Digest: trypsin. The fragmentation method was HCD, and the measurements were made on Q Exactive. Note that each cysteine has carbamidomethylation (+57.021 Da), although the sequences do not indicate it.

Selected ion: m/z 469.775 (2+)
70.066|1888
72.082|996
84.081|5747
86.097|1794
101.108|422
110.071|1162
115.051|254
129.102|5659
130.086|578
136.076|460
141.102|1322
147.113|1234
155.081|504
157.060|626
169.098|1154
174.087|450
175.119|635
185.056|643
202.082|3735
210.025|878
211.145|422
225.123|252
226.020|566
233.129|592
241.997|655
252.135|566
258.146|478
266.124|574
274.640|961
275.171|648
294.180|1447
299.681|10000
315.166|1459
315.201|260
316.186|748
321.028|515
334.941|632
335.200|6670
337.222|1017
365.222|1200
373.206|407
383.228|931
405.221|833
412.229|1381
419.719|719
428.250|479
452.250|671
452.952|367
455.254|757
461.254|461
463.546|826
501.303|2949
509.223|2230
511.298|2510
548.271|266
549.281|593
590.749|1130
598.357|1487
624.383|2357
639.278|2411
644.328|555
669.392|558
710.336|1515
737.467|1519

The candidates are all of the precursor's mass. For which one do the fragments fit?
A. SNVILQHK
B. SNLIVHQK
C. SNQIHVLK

Selected: B, SNLIVHQK.

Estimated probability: 0.99
Peaks accounted for: Imm-V = 72.082; Imm-K-NH3 = 84.081; Imm-L/I = 86.097; Imm-K = 101.108; Imm-H = 110.071; y1-H2O = 129.102; y1-NH3 = 130.086; y1 = 147.113; a2 = 174.087; b2-NH3 = 185.056; b2 = 202.082; y2-NH3 = 258.146; y2 = 275.171; b3 = 315.166; y3 = 412.229; b4 = 428.250; y4 = 511.298; y5 = 624.383; y6 = 737.467